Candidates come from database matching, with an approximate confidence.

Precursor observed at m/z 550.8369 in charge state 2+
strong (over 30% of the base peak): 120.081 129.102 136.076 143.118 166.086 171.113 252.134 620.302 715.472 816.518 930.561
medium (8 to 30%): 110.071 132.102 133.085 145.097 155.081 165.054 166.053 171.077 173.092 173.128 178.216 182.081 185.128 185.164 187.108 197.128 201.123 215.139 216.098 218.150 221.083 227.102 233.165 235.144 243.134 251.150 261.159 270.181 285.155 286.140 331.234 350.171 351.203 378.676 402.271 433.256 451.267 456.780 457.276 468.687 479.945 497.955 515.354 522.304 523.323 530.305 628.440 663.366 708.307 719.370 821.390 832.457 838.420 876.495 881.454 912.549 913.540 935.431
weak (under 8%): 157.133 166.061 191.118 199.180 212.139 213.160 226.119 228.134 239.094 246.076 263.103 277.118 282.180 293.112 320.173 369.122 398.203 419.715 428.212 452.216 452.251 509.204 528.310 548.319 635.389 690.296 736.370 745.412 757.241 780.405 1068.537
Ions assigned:
y2 +AK	218.150
y3 +L	331.234
y4 +A	402.271
y5 +I	515.354
y6 +L	628.440
y7 +S	715.472
y8 +T	816.518
y9 +N	930.561
b2 +AV	171.113
b3 +N	285.155
y1-H2O	129.102
y2-NH3	201.123
y9-H2O	912.549
y9-NH3	913.540
y9-H2O²⁺	456.780
y9-NH3²⁺	457.276
a2	143.118
ID: AVNTSLIALAK - 99%
Error: -0.8 ppm
Matched intensity: 30%
Bond coverage: 8 of 10
Precursor neutral mass: 1099.659 Da
Stretches of unproven order: A1-V2, A10-K11

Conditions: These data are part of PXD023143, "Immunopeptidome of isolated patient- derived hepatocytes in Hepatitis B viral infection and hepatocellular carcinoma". This sample is of Homo sapiens origin. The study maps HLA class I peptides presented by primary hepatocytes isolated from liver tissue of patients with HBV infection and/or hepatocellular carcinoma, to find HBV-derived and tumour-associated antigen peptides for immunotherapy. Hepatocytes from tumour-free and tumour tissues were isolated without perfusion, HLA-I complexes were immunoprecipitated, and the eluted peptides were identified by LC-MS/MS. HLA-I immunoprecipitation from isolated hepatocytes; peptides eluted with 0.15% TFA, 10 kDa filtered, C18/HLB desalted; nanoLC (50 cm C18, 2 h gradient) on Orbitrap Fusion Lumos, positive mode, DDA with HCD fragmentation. Digestion protocol: none (no protease). The spectra come from Orbitrap Fusion Lumos, and fragmentation was by HCD.